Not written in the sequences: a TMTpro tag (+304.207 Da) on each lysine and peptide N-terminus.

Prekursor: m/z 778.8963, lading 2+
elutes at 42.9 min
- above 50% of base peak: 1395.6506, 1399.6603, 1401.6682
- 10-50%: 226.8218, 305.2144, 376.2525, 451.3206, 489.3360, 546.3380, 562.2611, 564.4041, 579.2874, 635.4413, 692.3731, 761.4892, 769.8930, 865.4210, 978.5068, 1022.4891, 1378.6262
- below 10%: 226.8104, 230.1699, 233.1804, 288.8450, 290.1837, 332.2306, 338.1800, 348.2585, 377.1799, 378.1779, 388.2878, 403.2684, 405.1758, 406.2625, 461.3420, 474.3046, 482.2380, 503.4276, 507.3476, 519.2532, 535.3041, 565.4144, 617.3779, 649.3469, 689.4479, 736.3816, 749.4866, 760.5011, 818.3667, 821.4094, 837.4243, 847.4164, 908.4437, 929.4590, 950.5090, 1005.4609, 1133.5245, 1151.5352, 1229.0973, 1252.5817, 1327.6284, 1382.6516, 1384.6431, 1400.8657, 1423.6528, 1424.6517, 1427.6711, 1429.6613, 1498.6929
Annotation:
mz,ion
338.1800,y(2)+
482.2380,y(4)+
579.2874,y(5)+
692.3731,y(6)+
821.4094,y(7)+
908.4437,y(8)+
1022.4891,y(9)+
1151.5352,y(10)+
406.2625,b(1)+
535.3041,b(2)+
649.3469,b(3)+
736.3816,b(4)+
865.4210,b(5)+
978.5068,b(6)+
378.1779,y(3)-NH3+
562.2611,y(5)-NH3+
1005.4609,y(9)-NH3+
1133.5245,y(10)-H2O+
847.4164,b(5)-H2O+
837.4243,a(5)+
950.5090,a(6)+
769.8930,precursor-H2O++
405.1758,internal PSGY
305.2144,tag ion
Peptide candidates:
* TENSEIPSGYR [0.99]
Calculated mass: 1555.7803 Da | Matched intensity: 31% | Cleavages seen: 8 of 10 | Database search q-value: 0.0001 | Species: Bdellovibrio bacteriovorus | Observed mass: 1555.778 Da | Residues the ladder does not order: S8-G9, Y10-R11

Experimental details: The sample was taken from Bdellovibrio bacteriovorus HD100. The peptides result from digestion with trypsin. The mass spectrometer was Orbitrap Fusion Lumos.